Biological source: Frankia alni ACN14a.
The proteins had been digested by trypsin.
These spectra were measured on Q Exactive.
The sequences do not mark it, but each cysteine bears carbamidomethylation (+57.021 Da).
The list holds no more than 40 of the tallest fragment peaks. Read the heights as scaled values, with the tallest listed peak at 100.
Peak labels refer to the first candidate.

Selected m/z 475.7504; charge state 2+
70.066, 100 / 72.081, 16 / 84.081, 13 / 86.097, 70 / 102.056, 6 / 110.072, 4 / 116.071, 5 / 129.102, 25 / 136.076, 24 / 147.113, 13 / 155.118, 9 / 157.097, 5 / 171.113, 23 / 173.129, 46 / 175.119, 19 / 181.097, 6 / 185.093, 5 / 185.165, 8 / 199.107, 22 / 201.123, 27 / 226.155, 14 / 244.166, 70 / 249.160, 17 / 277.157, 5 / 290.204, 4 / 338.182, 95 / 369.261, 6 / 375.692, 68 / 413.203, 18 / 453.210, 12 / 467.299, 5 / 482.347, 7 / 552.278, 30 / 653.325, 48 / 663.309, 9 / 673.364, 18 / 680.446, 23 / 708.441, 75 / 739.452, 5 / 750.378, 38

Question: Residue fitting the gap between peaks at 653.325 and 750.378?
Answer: Subtraction gives 97.053, which matches the residue mass of proline (P) (97.053).

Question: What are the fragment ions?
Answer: {"70.07": "imm P", "338.18": "y2", "86.10": "imm L/I", "375.69": "y6(2+)", "653.33": "y5", "173.13": "a2", "750.38": "y6", "552.28": "y4", "201.12": "b2", "136.08": "imm Y", "171.11": "internal PT-28", "199.11": "internal PT", "175.12": "y1", "413.20": "internal PTVD", "72.08": "imm V", "453.21": "y3", "181.10": "internal PT-18", "185.09": "internal SP", "157.10": "internal SP-28"}

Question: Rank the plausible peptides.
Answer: LSPTVDYR (confidence 0.99)

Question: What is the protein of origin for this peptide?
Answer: SUF system FeS cluster assembly SufBD core domain-containing protein (FRAAL4562, Q0RH30), residues 209 to 216.